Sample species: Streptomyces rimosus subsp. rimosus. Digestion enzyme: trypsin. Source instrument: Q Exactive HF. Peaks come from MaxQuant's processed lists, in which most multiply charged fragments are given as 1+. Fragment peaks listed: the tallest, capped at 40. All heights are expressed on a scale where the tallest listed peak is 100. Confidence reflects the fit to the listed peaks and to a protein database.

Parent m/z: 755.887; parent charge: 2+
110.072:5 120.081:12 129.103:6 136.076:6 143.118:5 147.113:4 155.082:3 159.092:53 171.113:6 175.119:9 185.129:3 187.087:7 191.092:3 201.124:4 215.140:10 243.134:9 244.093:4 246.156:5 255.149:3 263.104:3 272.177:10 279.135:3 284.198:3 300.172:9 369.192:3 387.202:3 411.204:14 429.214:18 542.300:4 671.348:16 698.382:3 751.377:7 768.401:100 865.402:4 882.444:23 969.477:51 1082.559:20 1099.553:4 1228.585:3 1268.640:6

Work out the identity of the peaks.
immonium W: 159.092
y_1: 175.119
int LS: 201.124
a_2: 215.140
b_2: 243.134
y_2: 246.156
int IW-CO: 272.177
int IW: 300.172
int WLS-H2O: 369.192
int WLS: 387.202
b_3-H2O: 411.204
b_3: 429.214
b_4: 542.300
y_6: 671.348
y_7-NH3: 751.377
y_7: 768.401
y_8: 882.444
y_9: 969.477
y_10: 1082.559
y_11: 1268.640

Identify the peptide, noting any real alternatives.
EIWLSNPPAQEAR
Confidence in the match: secure, 99%

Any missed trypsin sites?
None present.

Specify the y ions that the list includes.
y1, y2, y6, y7, y8, y9, y10 and y11.